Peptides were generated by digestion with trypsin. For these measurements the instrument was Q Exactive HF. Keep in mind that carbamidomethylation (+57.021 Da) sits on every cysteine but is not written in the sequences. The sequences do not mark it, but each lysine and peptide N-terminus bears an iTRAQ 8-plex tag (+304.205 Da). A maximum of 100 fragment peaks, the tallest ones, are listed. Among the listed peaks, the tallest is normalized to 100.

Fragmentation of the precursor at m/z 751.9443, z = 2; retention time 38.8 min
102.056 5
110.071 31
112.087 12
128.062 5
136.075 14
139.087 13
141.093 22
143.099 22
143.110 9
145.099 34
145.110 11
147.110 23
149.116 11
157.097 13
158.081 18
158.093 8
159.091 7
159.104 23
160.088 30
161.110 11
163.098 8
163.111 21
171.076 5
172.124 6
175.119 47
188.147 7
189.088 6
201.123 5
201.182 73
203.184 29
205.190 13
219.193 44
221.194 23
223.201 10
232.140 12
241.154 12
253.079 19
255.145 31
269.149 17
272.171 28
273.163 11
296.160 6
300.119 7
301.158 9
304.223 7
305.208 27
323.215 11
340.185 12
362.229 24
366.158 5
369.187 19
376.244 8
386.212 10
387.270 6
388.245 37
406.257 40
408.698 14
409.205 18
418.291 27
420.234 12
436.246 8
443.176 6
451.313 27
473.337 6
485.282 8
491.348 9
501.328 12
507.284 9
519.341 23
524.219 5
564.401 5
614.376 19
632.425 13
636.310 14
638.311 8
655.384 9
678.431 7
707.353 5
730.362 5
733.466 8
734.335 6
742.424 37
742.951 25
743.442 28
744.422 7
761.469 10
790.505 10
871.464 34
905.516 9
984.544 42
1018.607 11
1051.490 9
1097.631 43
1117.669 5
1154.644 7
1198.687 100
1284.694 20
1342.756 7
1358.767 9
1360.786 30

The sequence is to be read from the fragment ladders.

The precursor ion at m/z 751.9443 carries charge 2+, so its neutral mass is 1501.874 Da.

From the C-terminus, the y series, with water plus one proton (19.018) as its origin:
y1 175.119: +156.101 = R
y2 272.171: +97.052 = P
y3 386.212: +114.041 = N
y4 485.282: +99.070 = V
y6 655.384: +170.102 = a gap, perhaps A + V, or G + L/I
y7 742.424: +87.040 = S
y8 871.464: +129.040 = E
y9 984.544: +113.080 = L/I
y10 1097.631: +113.087 = L/I
Beyond the last y ion, up to the whole peptide (MH+): 405.25 = T with the terminal +304.21

Reading the b ions from the N-terminus, with a proton (1.007) as the start:
b1 406.257: +405.250 = T with the terminal +304.21
b2 519.341: +113.084 = L/I
b3 632.425: +113.084 = L/I
b4 761.469: +129.044 = E
b6 905.516: +144.047 = a gap, perhaps G + S
b7 1018.607: +113.091 = L/I
b8 1117.669: +99.062 = V
Remainder from the last b ion to MH+ minus water: 367.20 = a stretch of undetermined residues

From b 905.516, y 655.384 and the neutral mass: 57.01 = G

Match = TIIESGLVNPR, mass (calc.) = 1501.877 Da. Telling L from I takes more than these masses.

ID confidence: 0.99
Assignments: {"102.06": "immonium E", "112.09": "immonium R-17", "158.09": "y1-17", "175.12": "y1", "255.15": "y2-17", "272.17": "y2", "369.19": "y3-17", "386.21": "y3", "406.26": "b1", "485.28": "y4", "491.35": "a2", "501.33": "b2-18", "519.34": "b2", "632.43": "b3", "655.38": "y6", "742.42": "y7", "742.95": "precursor-18(2+)", "743.44": "precursor-17(2+)", "761.47": "b4", "871.46": "y8", "905.52": "b6", "984.54": "y9", "1018.61": "b7", "1097.63": "y10", "1117.67": "b8"}